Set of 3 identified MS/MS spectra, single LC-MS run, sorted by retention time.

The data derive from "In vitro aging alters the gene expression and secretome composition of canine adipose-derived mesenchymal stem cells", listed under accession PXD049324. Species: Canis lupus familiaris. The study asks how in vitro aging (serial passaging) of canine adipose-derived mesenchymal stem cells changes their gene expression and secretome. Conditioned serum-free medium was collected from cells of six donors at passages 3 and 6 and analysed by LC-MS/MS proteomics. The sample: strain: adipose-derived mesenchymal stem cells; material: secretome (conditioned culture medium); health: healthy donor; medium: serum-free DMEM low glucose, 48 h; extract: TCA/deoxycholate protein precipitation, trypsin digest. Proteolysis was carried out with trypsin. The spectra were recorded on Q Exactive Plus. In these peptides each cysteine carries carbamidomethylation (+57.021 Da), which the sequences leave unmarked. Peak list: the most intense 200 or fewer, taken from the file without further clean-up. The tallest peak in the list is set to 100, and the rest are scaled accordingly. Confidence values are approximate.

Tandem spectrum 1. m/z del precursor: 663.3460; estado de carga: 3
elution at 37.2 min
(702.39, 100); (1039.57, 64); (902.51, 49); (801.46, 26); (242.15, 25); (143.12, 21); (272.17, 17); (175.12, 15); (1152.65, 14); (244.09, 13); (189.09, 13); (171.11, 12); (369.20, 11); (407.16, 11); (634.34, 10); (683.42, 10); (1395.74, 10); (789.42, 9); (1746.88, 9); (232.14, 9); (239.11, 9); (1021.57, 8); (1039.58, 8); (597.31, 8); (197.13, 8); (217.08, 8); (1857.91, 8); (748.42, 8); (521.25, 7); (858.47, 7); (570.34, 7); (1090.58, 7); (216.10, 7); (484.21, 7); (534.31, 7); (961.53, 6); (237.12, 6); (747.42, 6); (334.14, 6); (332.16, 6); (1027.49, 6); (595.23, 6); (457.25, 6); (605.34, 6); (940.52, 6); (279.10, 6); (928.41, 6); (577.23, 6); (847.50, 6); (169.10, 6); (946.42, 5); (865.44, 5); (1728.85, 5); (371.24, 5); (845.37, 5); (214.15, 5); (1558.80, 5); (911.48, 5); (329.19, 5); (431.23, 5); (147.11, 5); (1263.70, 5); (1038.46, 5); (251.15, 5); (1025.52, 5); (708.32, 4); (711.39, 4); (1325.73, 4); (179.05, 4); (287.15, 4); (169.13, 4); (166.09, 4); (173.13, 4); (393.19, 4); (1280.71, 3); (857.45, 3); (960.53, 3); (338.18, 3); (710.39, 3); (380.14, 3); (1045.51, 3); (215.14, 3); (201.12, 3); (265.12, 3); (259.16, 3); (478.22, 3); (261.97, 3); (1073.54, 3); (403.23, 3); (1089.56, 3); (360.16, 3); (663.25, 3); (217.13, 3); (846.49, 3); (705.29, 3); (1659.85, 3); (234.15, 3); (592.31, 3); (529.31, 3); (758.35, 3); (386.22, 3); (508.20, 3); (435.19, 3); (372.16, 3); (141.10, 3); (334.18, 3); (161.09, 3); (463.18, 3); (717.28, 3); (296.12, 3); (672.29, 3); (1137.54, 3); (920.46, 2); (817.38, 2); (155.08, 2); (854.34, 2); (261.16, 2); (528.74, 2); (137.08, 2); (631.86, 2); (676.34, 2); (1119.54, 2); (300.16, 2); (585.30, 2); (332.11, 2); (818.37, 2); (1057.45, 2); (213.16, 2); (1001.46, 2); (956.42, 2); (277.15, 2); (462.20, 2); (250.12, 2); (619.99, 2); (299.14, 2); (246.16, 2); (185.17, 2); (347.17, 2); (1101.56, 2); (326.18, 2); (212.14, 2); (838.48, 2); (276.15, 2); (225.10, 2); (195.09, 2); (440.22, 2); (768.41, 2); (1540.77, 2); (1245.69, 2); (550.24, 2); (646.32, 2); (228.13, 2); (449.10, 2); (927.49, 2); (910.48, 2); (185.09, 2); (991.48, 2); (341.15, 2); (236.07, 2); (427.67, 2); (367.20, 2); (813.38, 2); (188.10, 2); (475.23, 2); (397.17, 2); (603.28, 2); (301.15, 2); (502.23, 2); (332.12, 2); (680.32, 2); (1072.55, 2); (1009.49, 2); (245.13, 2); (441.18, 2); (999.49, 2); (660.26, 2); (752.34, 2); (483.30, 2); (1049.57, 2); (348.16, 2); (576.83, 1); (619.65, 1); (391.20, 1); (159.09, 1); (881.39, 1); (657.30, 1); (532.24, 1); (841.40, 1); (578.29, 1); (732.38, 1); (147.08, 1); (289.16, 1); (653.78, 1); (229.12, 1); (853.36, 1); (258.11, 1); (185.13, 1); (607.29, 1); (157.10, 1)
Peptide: IQSTYDQIHTVPAYVPR
Probability: 0.99
Modifications: none
Theoretical neutral mass: 1987.0163 Da
Bonds covered: 15 of 16
Neutral mass: 1987.016 Da
Annotation: 141.10 (int PA-CO), 161.09 (int ST-CO), 169.10 (int PA), 169.13 (int VP-CO), 173.13 (int TV-CO), 175.12 (y1), 188.10 (int QS-CO), 189.09 (int ST), 197.13 (int VP), 201.12 (int TV), 214.15 (a2), 216.10 (int QS), 237.12 (int TY-CO), 239.11 (int HT), 242.15 (b2), 244.09 (int DQ), 251.15 (int IH), 265.12 (int TY), 272.17 (y2), 279.10 (int YD), 329.19 (b3), 332.16 (int PAY), 338.18 (int HTV), 371.24 (y3), 380.14 (int TYD), 407.16 (int YDQ), 431.23 (int VPAY), 508.20 (int TYDQ), 534.31 (y4), 576.83 (y10++), 605.34 (y5), 631.86 (y11-H2O++), 680.32 (a6), 702.39 (y6), 708.32 (b6), 801.46 (y7), 818.37 (b7-H2O), 865.44 (y15-NH3++), 902.51 (y8), 1021.57 (y9-H2O), 1039.57 (y9), 1152.65 (y10), 1263.70 (y11-NH3), 1280.71 (y11), 1395.74 (y12), 1558.80 (y13), 1659.85 (y14), 1728.85 (y15-H2O), 1746.88 (y15), 1857.91 (y16-NH3)

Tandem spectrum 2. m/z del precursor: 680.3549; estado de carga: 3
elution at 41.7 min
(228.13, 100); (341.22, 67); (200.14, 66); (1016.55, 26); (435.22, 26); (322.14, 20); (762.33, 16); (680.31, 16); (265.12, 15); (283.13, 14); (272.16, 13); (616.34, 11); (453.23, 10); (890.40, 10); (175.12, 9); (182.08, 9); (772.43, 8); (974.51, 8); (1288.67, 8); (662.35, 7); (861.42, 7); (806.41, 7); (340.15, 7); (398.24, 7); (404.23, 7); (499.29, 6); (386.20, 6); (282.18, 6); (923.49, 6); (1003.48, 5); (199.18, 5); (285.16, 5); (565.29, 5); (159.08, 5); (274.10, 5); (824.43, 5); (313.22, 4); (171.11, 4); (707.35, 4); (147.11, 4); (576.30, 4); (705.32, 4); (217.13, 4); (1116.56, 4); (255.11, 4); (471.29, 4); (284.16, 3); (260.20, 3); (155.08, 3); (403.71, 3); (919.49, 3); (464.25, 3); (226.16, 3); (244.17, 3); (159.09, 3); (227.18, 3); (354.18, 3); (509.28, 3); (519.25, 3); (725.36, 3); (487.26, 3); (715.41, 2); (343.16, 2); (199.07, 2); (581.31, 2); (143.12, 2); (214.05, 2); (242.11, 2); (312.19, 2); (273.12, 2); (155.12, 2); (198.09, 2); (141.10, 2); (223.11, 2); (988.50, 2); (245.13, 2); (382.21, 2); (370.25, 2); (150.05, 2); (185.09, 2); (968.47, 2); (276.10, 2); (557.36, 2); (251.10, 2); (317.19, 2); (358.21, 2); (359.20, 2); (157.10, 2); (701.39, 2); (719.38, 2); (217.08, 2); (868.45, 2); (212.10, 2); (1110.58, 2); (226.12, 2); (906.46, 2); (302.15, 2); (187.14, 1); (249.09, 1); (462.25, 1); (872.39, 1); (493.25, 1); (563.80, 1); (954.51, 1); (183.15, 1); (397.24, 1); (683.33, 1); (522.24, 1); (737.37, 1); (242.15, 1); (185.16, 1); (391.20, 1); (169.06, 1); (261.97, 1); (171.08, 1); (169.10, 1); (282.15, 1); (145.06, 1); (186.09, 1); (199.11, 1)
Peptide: NPAVQAGSVVLLQGGEDTQR
Probability: 0.90
Modifications: none
Theoretical neutral mass: 2038.0443 Da
Bonds covered: 13 of 19
Neutral mass: 2038.043 Da
Annotation: 175.12 (y1), 212.10 (b2), 382.21 (b4), 404.23 (y3), 519.25 (y4), 581.31 (b6), 705.32 (y6), 707.35 (b8-H2O), 725.36 (b8), 762.33 (y7), 806.41 (b9-H2O), 824.43 (b9), 872.39 (y8-H2O), 890.40 (y8), 906.46 (b10-NH3), 923.49 (b10), 1003.48 (y9), 1116.56 (y10)

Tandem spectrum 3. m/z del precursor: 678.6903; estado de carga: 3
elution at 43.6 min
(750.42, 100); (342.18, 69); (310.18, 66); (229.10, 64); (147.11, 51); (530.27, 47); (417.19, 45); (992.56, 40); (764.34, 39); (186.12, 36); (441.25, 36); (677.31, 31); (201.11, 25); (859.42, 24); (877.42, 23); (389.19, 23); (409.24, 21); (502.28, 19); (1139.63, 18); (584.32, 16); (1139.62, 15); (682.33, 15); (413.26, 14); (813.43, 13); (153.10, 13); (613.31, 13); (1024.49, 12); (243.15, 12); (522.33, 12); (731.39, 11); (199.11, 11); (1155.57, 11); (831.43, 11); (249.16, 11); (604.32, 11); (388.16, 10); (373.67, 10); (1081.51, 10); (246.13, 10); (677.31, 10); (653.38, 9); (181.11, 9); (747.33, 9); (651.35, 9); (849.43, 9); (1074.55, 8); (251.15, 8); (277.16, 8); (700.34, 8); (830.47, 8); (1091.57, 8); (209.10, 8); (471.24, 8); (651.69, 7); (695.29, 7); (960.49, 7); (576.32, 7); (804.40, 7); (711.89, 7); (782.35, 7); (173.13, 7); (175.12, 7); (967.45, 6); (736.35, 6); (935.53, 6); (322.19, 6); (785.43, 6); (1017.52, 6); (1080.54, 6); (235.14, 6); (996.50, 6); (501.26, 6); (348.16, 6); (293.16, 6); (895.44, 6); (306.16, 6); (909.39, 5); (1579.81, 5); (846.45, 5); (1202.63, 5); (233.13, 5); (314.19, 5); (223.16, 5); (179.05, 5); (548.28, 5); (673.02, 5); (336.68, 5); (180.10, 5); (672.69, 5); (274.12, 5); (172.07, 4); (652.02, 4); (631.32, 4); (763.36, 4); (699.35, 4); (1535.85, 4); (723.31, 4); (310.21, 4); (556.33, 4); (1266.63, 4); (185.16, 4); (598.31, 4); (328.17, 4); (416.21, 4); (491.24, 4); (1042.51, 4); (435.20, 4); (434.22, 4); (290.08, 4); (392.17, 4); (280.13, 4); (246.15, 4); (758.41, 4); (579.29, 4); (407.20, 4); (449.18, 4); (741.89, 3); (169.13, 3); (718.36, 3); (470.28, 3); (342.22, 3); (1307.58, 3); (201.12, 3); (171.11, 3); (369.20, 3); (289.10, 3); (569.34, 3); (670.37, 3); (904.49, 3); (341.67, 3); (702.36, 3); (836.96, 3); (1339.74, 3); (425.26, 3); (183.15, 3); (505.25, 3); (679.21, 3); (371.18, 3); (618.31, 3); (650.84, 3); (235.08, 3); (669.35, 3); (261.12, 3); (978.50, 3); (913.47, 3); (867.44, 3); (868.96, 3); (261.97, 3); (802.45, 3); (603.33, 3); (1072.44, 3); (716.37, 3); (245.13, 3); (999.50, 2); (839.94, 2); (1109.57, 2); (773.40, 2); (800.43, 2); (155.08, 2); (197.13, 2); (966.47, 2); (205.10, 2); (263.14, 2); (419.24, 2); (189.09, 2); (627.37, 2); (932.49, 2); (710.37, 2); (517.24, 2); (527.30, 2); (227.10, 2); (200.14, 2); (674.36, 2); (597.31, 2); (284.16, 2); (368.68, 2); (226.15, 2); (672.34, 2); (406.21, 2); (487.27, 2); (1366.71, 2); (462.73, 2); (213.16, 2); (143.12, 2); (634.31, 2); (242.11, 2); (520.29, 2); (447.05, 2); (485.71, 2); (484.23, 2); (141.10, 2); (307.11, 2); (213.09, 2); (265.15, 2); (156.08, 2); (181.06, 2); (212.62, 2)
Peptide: EPAHLM(ox)SLFGGKPMIVYK
Probability: 0.99
Modifications: oxidation on M6
Theoretical neutral mass: 2033.0478 Da
Bonds covered: 15 of 17
Source protein: Gelsolin (GSN, A0A8I3P0N3)
Neutral mass: 2033.049 Da
Annotation: 147.11 (y1), 173.13 (int SL-CO), 185.16 (int IV-CO), 186.12 (int GK), 199.11 (a2), 201.11 (int PM-CO), 201.12 (int SL), 205.10 (int FG), 209.10 (int AH), 213.16 (int IV), 223.16 (int HL-CO), 226.15 (int KP), 227.10 (b2), 229.10 (int PM), 235.08 (int M(ox)S), 235.14 (int VY-CO), 243.15 (int GGK), 245.13 (int MI), 251.15 (int HL), 263.14 (int VY), 280.13 (b3-H2O), 306.16 (int PAH), 310.18 (y2), 322.19 (int AHL), 342.18 (int PMI), 348.16 (b6++), 407.20 (a4), 409.24 (y3), 417.19 (b4-H2O), 419.24 (int PAHL), 435.20 (b4), 441.25 (int PMIV), 470.28 (int KPMI), 520.29 (a5), 522.33 (y4), 530.27 (b5-H2O), 548.28 (b5), 603.33 (y16+++), 604.32 (int PMIVY), 631.32 (b6-CH4SO), 634.31 (b12-NH3++), 653.38 (y5), 670.37 (y12++), 672.69 (precursor-H2O+++), 673.02 (precursor-H2O+++ isotope), 750.42 (y6), 764.34 (b7-H2O), 782.35 (b7), 800.43 (y14++), 804.40 (b15-H2O++), 813.43 (b15++), 831.43 (b8-CH4SO), 836.96 (y15-CH4SO++), 867.44 (a8), 868.96 (y15++), 877.42 (b8-H2O), 895.44 (b8), 904.49 (y16++), 935.53 (y8), 978.50 (b9-CH4SO), 992.56 (y9), 1024.49 (b9-H2O), 1042.51 (b9), 1081.51 (b10-H2O), 1139.63 (y10), 1266.63 (b12-H2O), 1339.74 (y12)